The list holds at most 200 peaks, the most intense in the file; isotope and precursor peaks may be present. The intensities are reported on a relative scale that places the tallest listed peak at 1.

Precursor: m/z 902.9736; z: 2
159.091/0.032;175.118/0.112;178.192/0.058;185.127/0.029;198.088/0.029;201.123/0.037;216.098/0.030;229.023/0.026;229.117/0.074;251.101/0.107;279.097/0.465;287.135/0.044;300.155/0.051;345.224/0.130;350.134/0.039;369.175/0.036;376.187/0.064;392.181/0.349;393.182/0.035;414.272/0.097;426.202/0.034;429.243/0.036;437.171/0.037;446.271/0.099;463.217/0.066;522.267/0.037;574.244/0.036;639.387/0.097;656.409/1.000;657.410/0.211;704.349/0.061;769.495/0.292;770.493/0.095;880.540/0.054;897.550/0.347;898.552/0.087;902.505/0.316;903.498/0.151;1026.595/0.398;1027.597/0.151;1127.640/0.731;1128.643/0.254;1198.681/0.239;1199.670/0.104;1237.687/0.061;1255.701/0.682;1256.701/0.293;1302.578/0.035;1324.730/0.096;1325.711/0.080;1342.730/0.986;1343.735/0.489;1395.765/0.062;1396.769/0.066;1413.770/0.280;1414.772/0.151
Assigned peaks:
* 175.118 = y1
* 345.224 = y3
* 446.271 = y4
* 656.409 = y6
* 769.495 = y7
* 897.550 = y8
* 1026.595 = y9
* 1127.640 = y10
* 1198.681 = y11
* 1255.701 = y12
* 1342.730 = y13
* 1413.770 = y14
* 279.097 = b2
* 392.181 = b3
* 463.217 = b4
* 429.243 = y4-NH3
* 639.387 = y6-NH3
* 1237.687 = y12-H2O
* 1324.730 = y13-H2O
* 1325.711 = y13-NH3
* 1395.765 = y14-H2O
* 251.101 = a2
* 185.127 = int(LA)
* 198.088 = int(ASG-H2O)
* 201.123 = int(DL-CO)
* 216.098 = int(ASG)
* 229.117 = int(DL)
* 287.135 = int(ASGA)
* 300.155 = int(DLA)
* 393.182 = b3 isotope
* 657.410 = y6 isotope
* 770.493 = y7 isotope
* 898.552 = y8 isotope
* 1027.597 = y9 isotope
* 1128.643 = y10 isotope
* 1256.701 = y12 isotope
* 1343.735 = y13 isotope
* 1396.769 = y14-H2O isotope
* 1414.772 = y14 isotope
Call: YDLASGATEQLPLTGLR
Assignment confidence: 0.99
Mods: none; Elemental formula: C79H129N21O27; Mass error: -2.2 ppm; Explained intensity: 88%; Backbone bonds with an ion: 13 of 16; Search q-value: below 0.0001; Protein match: Sortilin-related receptor (SORL1, Q92673); Position in protein: 772-788; Precursor neutral mass: 1803.933 Da; Stretches of unproven order: Y1-D2, P12-L13, G15-L16

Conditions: Organism of origin: Homo sapiens. Experimental condition: material: retinal pigment epithelium, organelle-enriched fraction; clinical group: no AMD (Minnesota Grading System stage 1). Proteins were digested with trypsin. The peptides were measured on Orbitrap Fusion Lumos.